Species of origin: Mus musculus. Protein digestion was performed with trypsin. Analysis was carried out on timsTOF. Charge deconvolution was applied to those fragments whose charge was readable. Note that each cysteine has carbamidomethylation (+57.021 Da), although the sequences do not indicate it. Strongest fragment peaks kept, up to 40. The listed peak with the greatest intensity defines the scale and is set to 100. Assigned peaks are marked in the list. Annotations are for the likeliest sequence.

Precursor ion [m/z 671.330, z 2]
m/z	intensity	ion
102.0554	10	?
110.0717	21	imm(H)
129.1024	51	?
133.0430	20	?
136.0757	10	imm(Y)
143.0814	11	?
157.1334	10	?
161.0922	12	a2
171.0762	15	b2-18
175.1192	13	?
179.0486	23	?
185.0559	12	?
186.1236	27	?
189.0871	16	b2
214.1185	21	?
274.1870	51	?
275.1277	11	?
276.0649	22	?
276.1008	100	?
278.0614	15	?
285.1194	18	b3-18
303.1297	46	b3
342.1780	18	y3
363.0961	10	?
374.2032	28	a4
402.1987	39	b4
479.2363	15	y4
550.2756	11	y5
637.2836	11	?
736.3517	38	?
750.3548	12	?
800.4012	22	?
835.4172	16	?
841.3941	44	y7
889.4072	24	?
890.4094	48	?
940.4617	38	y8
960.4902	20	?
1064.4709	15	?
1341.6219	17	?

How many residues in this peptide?
A total of 12 residues.

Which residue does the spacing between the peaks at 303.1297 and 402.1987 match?
The step is 99.0690; valine (V) has residue mass 99.0684 and matches it.

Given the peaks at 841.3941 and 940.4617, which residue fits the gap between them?
For a gap of 99.0676, the match is valine (V), with residue mass 99.0684.

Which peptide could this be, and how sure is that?
STNVVYQAHHVS (99%)